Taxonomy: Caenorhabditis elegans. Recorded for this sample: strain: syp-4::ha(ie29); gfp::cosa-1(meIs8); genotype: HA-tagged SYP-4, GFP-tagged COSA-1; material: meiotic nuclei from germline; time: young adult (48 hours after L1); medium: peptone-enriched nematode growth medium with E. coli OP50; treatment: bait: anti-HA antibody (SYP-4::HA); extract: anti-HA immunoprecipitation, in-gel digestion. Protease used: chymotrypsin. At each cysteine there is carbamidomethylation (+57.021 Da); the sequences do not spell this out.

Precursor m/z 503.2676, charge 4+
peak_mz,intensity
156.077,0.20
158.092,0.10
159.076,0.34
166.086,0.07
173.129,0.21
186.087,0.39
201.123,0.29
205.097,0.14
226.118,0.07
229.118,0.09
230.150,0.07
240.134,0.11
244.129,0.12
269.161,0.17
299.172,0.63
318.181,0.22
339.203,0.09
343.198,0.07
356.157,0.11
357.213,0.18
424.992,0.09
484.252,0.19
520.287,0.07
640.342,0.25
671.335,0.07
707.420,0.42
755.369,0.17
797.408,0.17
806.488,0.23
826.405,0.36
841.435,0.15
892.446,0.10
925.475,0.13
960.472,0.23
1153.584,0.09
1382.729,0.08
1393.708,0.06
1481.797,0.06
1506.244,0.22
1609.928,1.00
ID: DAVDKVTKDLVADGVKAEH
Confidence: 99%
Elemental formula: C86H144N24O31
Monoisotopic mass: 2009.0429 Da
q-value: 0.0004
Taxon: Caenorhabditis elegans
Neutral mass: 2009.041 Da
Cleavage: one end was not made by the enzyme
Order taken from the database: D1-K5, T7-K8, D9-L10, G14-V15, A17-E18
Identified fragments:
m/z 156.08: y1
m/z 356.16: y3
m/z 484.25: y4
m/z 640.34: y6
m/z 755.37: y7
m/z 826.41: y8
m/z 925.48: y9
m/z 1153.58: y11
m/z 1382.73: y13
m/z 1481.80: y14
m/z 159.08: a2
m/z 343.20: VDK internal
m/z 357.21: KDL internal